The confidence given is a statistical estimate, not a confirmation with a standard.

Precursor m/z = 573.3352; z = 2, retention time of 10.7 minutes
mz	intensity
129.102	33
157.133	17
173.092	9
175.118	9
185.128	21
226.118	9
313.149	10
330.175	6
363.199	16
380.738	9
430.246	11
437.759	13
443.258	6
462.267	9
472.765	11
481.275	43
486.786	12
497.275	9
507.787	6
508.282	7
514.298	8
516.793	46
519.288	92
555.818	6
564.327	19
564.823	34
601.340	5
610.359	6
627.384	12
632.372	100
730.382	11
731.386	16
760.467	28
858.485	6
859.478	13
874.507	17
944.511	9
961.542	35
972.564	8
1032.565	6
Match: LASNKLGVSTR
ID confidence: near certain, 99%
Mods: none; Error: -0.5 ppm; Protein match: Large ribosomal subunit protein uL16 (rplP, B2UMT2); Species: Akkermansia muciniphila; Order taken from the database: S9-T10
Fragment matches: y1 175.12, y3 363.20, y4 462.27, y5 519.29, y6 632.37, y7 760.47, y7(2+) 380.74, y8 874.51, y8(2+) 437.76, y9 961.54, y9(2+) 481.28, y10(2+) 516.79, b2 185.13, b5 514.30, b6 627.38, y9-NH3 944.51, y9-NH3(2+) 472.77, y10-H2O(2+) 507.79, y10-NH3(2+) 508.28, b5-NH3 497.28, b6-NH3 610.36, a2 157.13, precursor-H2O(2+) 564.33, precursor-NH3(2+) 564.82, int. SNK 330.18, int. SNKL 443.26

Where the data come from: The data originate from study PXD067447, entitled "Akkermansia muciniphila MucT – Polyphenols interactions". The sample was taken from Akkermansia muciniphila ATCC BAA-835. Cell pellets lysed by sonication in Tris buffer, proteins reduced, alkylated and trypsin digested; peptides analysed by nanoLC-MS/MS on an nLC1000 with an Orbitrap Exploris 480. enzyme=trypsin. MS/MS on Orbitrap Exploris 480, fragmentation by HCD.